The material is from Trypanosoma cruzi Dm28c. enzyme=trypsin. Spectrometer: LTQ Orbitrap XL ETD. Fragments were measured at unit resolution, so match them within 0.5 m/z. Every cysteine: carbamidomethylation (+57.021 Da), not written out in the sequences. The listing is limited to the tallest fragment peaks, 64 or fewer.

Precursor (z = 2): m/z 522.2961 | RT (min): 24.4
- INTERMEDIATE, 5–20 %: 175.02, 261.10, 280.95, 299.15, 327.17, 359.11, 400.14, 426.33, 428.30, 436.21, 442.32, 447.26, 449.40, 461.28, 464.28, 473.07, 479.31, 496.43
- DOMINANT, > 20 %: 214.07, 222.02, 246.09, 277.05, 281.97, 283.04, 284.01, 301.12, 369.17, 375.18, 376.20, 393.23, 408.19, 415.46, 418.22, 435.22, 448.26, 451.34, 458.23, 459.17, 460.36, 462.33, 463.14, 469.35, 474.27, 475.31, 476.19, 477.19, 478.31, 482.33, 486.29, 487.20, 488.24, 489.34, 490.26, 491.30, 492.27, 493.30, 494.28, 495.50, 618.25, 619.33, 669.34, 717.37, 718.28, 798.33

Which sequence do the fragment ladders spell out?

With a charge of 2+, the precursor at m/z 522.2961 amounts to 1042.578 Da as a neutral molecule.

Stepping through the y ions from the C-terminus, beginning from water plus a proton (19.018):
y1 175.02: +156.00 = R
y2 246.09: +71.07 = A
y3 375.18: +129.09 = E
y4 490.26: +115.08 = D
y5 618.25: +127.99 = K/Q
y6 717.37: +99.12 = V
Between the last y ion and the whole peptide (MH+): 326.21 = possibly Y + Y

For the b series, read from the N-terminus and start from a proton (1.007):
b? 214.07: +213.06 = a gap consistent with G + R, or N + V
b? 327.17: +113.10 = L/I
b? 426.33: +99.16 = V
b? 669.34: +243.01 = a gap consistent with D + K/Q, or E + N, or G + W, or R + S
b? 798.33: +128.99 = E
The last b ion falls 227.24 short of MH+ minus water, which corresponds to a gap consistent with A + R, or K/Q + V, or L/I + N

What the steps support is (213.06 Da)LV(K/Q)DEAR; they leave the rest open. Read L as L or I.

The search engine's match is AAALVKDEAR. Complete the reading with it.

Gap 213.06 -> AAA (213.111)
Peptide mass: 1042.577 Da (calculated).

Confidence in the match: confident, 99%
Assignments:
m/z 175.02: y(1)
m/z 214.07: b(3)
m/z 246.09: y(2)
m/z 299.15: a(4)
m/z 327.17: b(4)
m/z 375.18: y(3)
m/z 408.19: b(5)-H2O
m/z 426.33: b(5)
m/z 451.34: y(8)++
m/z 490.26: y(4)
m/z 618.25: y(5)
m/z 619.33: y(5) 13C
m/z 669.34: b(7)
m/z 717.37: y(6)
m/z 718.28: y(6) 13C
m/z 798.33: b(8)